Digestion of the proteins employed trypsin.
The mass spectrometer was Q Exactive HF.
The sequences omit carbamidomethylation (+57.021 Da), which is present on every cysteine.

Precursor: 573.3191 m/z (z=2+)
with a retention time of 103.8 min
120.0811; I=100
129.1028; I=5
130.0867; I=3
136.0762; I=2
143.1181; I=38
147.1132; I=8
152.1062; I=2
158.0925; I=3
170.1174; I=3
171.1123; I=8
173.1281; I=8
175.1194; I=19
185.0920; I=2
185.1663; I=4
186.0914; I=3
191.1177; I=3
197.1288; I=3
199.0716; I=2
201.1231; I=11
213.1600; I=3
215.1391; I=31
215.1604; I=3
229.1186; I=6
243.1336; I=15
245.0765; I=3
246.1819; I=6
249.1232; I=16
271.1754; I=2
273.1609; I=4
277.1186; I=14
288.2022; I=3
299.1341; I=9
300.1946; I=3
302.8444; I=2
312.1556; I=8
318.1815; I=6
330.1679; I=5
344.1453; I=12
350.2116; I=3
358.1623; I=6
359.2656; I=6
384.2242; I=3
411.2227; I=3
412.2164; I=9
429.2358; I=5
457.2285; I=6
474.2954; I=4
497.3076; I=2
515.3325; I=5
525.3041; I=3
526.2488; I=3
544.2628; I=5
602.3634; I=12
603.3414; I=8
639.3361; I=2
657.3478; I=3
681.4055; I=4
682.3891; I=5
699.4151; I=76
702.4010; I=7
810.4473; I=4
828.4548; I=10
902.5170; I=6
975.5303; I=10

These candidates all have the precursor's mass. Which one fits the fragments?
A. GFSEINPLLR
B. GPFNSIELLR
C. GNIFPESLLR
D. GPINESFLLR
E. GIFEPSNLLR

Candidate E, GIFEPSNLLR.

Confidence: 0.99
What each peak is: y1 = 175.1194 | y2 = 288.2022 | y4 = 515.3325 | y5 = 602.3634 | y6 = 699.4151 | y6++ = 350.2116 | y7 = 828.4548 | y8 = 975.5303 | b2 = 171.1123 | b3 = 318.1815 | y1-NH3 = 158.0925 | y2-NH3 = 271.1754 | y6-H2O = 681.4055 | y6-NH3 = 682.3891 | y7-H2O = 810.4473 | a2 = 143.1181 | int PS = 185.0920 | int FE-CO = 249.1232 | int FE = 277.1186 | int PSN = 299.1341 | int PSNL = 412.2164 | int PSNLL = 525.3041 | imm F = 120.0811
Looks chimeric with: LESLVEDLVK, 2+, precursor 572.83. Ions: y1 = 147.1132 | b2 = 243.1336 | y2 = 246.1819 | b3 = 330.1679 | y3 = 359.2656 | y4 = 474.2954 | y6 = 702.4010 | y8 = 902.5170